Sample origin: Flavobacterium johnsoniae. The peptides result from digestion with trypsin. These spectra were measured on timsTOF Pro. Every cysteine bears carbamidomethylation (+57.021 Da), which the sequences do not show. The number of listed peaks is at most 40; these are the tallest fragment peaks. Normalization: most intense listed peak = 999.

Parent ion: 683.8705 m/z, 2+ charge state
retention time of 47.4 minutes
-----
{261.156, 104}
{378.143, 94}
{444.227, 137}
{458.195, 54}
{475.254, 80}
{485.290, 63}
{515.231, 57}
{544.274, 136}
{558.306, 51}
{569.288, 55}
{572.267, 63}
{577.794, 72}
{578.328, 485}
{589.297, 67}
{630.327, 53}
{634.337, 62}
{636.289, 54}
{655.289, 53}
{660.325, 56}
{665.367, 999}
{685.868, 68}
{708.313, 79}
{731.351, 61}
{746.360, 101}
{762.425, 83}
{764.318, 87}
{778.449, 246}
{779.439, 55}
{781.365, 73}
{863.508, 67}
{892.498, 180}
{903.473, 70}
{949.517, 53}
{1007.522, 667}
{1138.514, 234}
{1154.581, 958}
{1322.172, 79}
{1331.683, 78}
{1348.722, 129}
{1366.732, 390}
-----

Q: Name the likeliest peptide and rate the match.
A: VLFDNISFGINK
How sure: confident, 99%

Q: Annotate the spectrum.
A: y2 at 261.16, b4 at 475.25, y10-NH3²⁺ at 569.29, b5-NH3 at 572.27, y10²⁺ at 577.79, y5 at 578.33, b5 at 589.30, y11²⁺ at 634.34, y6 at 665.37, y7 at 778.45, y8 at 892.50, y9 at 1007.52, y10 at 1154.58, p at 1366.73

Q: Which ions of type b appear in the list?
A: b4 and b5.

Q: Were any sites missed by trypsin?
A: No, none.